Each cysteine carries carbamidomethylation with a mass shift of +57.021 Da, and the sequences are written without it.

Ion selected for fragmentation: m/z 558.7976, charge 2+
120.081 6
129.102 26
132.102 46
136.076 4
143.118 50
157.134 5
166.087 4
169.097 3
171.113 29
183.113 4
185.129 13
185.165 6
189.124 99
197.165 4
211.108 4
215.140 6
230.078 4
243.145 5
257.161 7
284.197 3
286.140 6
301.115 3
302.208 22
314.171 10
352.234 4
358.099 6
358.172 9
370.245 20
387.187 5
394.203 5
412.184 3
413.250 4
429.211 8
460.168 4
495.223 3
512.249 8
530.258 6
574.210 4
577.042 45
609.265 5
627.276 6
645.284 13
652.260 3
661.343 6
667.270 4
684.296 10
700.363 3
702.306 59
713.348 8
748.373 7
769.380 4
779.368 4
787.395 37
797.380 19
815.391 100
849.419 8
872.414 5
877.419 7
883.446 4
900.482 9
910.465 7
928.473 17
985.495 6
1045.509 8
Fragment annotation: y1+ (132.102), y2+ (189.124), y3+ (302.208), b2+ (243.145), b3+ (358.172), b4+ (429.211), b5+ (530.258), b6+ (645.284), b7+ (702.306), b8+ (815.391), b9+ (928.473), b10+ (985.495), y2-H2O+ (171.113), y3-H2O+ (284.197), b4-NH3+ (412.184), b5-H2O+ (512.249), b6-H2O+ (627.276), b7-H2O+ (684.296), b8-H2O+ (797.380), b9-H2O+ (910.465), a8+ (787.395), a9+ (900.482), int(ND) (230.078), int(DGI) (286.140), int(NDA) (301.115), int(TDGI) (387.187)
Peptide candidates:
#1 KNDATDGILGL 0.99
Formula: C47H81N13O18
Monoisotopic mass: 1115.5823 Da
Precursor mass error: -1.4 ppm
From protein: Aspartic protease 6 (asp-6, O01530)
Residues: 173-183
Organism: Caenorhabditis elegans

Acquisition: The sample was obtained from Caenorhabditis elegans. The sample: strain: syp-4::ha(ie29); gfp::cosa-1(meIs8); genotype: HA-tagged SYP-4, GFP-tagged COSA-1; material: meiotic nuclei from germline; time: young adult (48 hours after L1); medium: peptone-enriched nematode growth medium with E. coli OP50; treatment: bait: anti-HA antibody (SYP-4::HA); extract: anti-HA immunoprecipitation, in-gel digestion. The digesting enzyme was chymotrypsin.